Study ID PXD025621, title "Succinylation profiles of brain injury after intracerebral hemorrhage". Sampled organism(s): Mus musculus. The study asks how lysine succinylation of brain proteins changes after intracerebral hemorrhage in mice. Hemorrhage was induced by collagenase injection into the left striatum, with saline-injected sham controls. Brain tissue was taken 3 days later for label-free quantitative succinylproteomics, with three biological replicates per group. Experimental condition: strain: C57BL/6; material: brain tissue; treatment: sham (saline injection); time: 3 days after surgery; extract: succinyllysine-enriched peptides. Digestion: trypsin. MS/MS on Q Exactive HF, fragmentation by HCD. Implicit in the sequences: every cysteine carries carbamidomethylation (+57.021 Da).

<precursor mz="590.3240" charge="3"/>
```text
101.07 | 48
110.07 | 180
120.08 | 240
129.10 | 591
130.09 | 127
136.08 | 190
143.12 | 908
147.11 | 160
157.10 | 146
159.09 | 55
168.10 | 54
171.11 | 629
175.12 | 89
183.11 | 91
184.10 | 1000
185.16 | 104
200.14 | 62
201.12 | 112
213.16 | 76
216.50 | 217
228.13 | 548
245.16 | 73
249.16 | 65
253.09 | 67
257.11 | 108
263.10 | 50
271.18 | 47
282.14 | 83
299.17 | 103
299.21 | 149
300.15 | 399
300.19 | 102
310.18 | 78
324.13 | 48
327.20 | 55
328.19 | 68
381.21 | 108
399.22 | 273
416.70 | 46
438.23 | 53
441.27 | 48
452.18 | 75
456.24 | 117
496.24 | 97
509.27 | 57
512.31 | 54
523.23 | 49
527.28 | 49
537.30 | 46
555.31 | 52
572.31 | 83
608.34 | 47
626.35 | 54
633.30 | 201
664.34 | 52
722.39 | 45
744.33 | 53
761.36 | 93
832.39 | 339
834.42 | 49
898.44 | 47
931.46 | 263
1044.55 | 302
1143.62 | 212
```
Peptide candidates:
- VAGVAK(succ)VLVAQHDAYK (confident)
Modified residues: succinylation on K6
Chemical formula: C80H129N21O24
Theoretical neutral mass: 1767.9519 Da
Error: -1.0 ppm
Matched intensity: 72%
Bonds covered: 13 of 15
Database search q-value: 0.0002
Protein match: Electron transfer flavoprotein subunit alpha, mitochondrial (Etfa, Q99LC5)
Stretches of unproven order: V1-A2, A5-K6
What each peak is: 101.07 [imm(Q)] | 110.07 [imm(H)] | 129.10 [y1-18] | 130.09 [y1-17] | 136.08 [imm(Y)] | 143.12 [a2] | 147.11 [y1] | 157.10 [internal GV] | 171.11 [b2] | 185.16 [internal VL-28] | 200.14 [a3] | 213.16 [internal VL] | 228.13 [b3] | 253.09 [internal HD] | 299.17 [internal VAQ] | 299.21 [a4] | 300.15 [internal AK(succ)] | 300.19 [internal K(succ)V-28] | 310.18 [y2] | 324.13 [internal HDA] | 327.20 [b4] | 328.19 [internal K(succ)V] | 381.21 [y3] | 399.22 [internal VAK(succ)] | 416.70 [y7^2] | 441.27 [internal K(succ)VL] | 452.18 [internal AQHD] | 456.24 [internal GVAK(succ)] | 496.24 [y4] | 512.31 [internal AK(succ)VL] | 572.31 [y10^2] | 608.34 [b6-18] | 626.35 [b6] | 633.30 [y5] | 744.33 [y6-17] | 761.36 [y6] | 832.39 [y7] | 931.46 [y8] | 1044.55 [y9] | 1143.62 [y10]